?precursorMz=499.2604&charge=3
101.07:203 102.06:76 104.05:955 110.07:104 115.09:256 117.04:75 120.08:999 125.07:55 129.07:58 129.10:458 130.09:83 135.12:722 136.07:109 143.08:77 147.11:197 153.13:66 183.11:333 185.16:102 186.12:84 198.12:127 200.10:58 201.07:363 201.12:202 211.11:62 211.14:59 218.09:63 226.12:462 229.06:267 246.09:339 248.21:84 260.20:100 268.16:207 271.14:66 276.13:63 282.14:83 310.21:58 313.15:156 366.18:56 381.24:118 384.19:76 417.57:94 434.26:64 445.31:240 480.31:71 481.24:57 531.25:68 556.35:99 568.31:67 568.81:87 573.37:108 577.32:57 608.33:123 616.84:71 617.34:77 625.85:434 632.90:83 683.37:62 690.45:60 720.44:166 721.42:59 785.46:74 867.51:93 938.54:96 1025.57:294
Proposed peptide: MNPQSAFFQGKLK
Estimated confidence: very strong
Theoretical neutral mass: 1494.7653 Da
Explained intensity: 63%
Cleavages seen: 10 of 12
Source protein: Sterol carrier protein 2 (SCP2, P22307)
Peak labels:
101.07	Imm-Q
104.05	Imm-M
120.08	Imm-F
129.10	y1-H2O+
130.09	y1-NH3+
147.11	y1+
186.12	int GK
198.12	int PQ-CO
218.09	a2+
226.12	int PQ
229.06	b2-NH3+
246.09	b2+
260.20	y2+
276.13	int FQ
313.15	int PQS
384.19	int PQSA
417.57	y11+++
434.26	y7++
445.31	y4+
531.25	int PQSAF
556.35	y5-NH3+
568.31	y10-H2O++
568.81	y10-H2O++ 13C
573.37	y5+
577.32	y10++
616.84	y11-H2O++
617.34	y11-H2O++ 13C
625.85	y11++
720.44	y6+
867.51	y7+
938.54	y8+
1025.57	y9+

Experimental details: The sample was obtained from Homo sapiens. Q-Exactive Plus LC-MS/MS proteomics of cell lysate; S1-S4 are fractions or sample sets, with 'Neg' and 'Pos' probably denoting set labels. Enzyme: trypsin. Fragmentation used: HCD.